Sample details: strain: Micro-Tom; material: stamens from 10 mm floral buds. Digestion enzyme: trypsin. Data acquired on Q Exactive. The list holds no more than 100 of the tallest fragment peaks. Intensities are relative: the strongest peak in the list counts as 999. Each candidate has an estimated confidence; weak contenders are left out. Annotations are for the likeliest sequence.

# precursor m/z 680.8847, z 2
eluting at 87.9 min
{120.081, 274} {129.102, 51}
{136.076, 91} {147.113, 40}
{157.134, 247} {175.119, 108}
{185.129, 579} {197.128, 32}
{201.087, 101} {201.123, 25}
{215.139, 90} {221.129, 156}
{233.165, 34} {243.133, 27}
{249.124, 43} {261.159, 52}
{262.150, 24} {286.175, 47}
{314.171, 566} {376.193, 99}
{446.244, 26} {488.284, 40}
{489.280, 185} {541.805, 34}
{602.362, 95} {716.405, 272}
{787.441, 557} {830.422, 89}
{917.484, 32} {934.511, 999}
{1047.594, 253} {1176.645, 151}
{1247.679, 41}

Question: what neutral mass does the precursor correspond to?
With 1.00728 as the proton mass, (m/z − 1.00728) × 2 = 1359.755 Da.

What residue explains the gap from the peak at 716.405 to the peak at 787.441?
The two peaks differ by 71.036; this matches alanine (A), residue mass 71.037.

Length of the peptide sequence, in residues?
It contains 12 residues.

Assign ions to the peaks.
175.119,y1
262.150,y2
376.193,y3
489.280,y4
602.362,y5
716.405,y6
787.441,y7
934.511,y8
1047.594,y9
1176.645,y10
1247.679,y11
185.129,b2
314.171,b3
917.484,y8-NH3
157.134,a2
286.175,a3
201.087,int(AE)
215.139,int(EI-CO)
233.165,int(IF-CO)
243.133,int(EI)
261.159,int(IF)
120.081,immonium F

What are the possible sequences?
LAEIFANIINSR [0.99]

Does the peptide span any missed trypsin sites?
There are none.